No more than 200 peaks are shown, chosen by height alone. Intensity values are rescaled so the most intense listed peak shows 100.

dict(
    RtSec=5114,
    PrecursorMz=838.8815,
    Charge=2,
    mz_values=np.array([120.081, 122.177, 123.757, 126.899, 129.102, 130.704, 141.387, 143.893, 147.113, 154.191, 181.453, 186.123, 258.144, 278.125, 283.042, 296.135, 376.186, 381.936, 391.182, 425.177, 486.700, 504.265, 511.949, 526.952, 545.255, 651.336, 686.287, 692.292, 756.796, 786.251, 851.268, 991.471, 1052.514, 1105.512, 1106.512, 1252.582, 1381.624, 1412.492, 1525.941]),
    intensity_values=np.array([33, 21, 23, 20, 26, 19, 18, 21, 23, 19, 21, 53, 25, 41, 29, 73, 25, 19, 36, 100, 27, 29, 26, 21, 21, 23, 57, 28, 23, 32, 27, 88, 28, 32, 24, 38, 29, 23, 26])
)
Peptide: SAHEFNPENFLDEK (confidence 99%)
Mods: none; Calculated monoisotopic mass: 1675.7478 Da; Precursor mass error: +0.4 ppm; Matched intensity: 56%; Bonds covered: 8 of 13; From protein: Cytochrome P450, family 2, subfamily X, polypeptide 9 (LOC115586055, A0A671VMC7); Protein positions: 456-469; Taxon: Sparus aurata; Neutral mass: 1675.748 Da
Identified fragments: 120.081 Imm-F | 129.102 y1-H2O | 147.113 y1 | 258.144 y2-H2O | 278.125 b3-H2O | 296.135 b3 | 376.186 int FLD | 391.182 y3 | 425.177 b4 | 504.265 y4 | 651.336 y5 | 686.287 b6 | 991.471 y8 | 1105.512 y9 | 1106.512 y9 iso1 | 1252.582 y10 | 1381.624 y11

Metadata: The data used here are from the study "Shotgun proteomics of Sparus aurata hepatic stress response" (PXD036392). The specimen is from Sparus aurata. Conditions of this sample: material: liver; trial: net handling; time: 45 days. The protease here was trypsin. Data were collected on Q Exactive.